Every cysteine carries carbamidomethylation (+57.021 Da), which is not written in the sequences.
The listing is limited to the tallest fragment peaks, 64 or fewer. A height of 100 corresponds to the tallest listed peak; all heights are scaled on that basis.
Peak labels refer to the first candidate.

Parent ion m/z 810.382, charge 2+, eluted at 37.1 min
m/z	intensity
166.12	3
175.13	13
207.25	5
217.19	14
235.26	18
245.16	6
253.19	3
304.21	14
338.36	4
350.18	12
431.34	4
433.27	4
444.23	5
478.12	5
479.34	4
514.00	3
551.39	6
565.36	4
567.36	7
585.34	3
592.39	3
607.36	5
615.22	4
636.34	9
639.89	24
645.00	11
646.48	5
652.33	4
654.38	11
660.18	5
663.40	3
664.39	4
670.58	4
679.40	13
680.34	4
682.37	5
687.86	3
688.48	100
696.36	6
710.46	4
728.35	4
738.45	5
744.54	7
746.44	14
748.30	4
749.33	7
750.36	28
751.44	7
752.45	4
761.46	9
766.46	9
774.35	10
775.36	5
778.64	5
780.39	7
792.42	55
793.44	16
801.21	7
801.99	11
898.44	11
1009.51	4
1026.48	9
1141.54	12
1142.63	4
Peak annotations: 688.48: y11++ | 639.89: y10++ | 217.19: a2 | 304.21: y2 | 679.40: y11-H2O++ | 175.13: y1 | 1141.54: y9 | 898.44: y7 | 1026.48: y8 | 761.46: y6 | 245.16: b2 | 1009.51: y8-NH3 | 433.27: y3 | 1142.63: y9 iso1
Potential peptides:
1. MLPHDQHTQVEER (confidence 99%)
Mods: none | Chemical formula: C67H106N22O23S | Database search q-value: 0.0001 | Residues whose order the peaks leave open: M1-L2, T8-V10

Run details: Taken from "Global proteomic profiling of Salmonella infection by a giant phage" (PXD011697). The sample analysed here came from Salmonella phage SPN3US. Recorded for this sample: material: cells; medium: M9CA medium with glucose. Protease used: trypsin. MS/MS acquired on Orbitrap Fusion Lumos. Fragment masses are of low resolution, good to about 0.5 m/z.